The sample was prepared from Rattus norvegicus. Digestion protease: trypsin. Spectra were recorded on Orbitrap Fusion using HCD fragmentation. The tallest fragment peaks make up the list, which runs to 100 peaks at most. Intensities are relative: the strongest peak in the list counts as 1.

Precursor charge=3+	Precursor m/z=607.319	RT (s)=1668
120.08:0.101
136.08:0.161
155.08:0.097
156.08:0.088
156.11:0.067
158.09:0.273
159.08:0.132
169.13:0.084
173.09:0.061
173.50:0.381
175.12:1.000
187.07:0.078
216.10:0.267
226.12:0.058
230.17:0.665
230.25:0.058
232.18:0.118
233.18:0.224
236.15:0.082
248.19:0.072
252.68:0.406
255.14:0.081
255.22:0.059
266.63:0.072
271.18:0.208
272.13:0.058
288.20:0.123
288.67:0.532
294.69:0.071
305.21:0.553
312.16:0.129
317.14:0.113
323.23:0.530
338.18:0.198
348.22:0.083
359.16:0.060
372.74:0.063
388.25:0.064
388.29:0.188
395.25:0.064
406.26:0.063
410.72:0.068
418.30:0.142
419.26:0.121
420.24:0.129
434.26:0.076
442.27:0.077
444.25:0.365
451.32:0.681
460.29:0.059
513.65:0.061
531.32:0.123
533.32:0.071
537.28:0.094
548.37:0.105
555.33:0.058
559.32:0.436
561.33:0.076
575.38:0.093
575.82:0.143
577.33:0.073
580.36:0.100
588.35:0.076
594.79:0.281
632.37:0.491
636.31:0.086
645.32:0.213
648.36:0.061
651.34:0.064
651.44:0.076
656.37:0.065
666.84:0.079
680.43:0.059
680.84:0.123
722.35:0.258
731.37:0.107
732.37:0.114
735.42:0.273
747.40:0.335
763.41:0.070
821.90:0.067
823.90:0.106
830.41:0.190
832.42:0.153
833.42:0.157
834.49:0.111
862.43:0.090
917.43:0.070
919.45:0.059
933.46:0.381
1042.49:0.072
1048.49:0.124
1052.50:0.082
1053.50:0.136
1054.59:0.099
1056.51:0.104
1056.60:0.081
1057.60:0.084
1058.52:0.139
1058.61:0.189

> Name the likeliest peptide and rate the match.
- [TMTpro]-RDPVDADDTATALR 98%

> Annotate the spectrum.
* 175.12 = y1
* 305.21 = tag ion
* 288.67 = b2^2
* 632.37 = y6
* 559.32 = b2-NH3
* 933.46 = y9
* 444.25 = b5^2
* 747.40 = y7
* 594.79 = b8^2
* 158.09 = y1-NH3
* 722.35 = b11-H2O^2
* 645.32 = b9^2
* 271.18 = y2-NH3
* 312.16 = internal-DPV
* 1048.49 = y10
* 288.20 = y2
* 680.84 = b10^2
* 531.32 = y5
* 537.28 = b7^2
* 862.43 = y8
* 636.31 = b9-H2O^2
* 442.27 = y4-H2O
* 656.37 = b3-NH3
* 460.29 = y4

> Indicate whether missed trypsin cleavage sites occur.
Yes: after R1 (1 in all).

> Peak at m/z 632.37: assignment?
Ion y6 is the peak at m/z 632.37: the last 6 residues (TATALR), charge 1+.

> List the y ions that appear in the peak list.
y1, y2, y4, y5, y6, y7, y8, y9 and y10.

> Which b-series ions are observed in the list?
b2, b5, b7, b8, b9 and b10.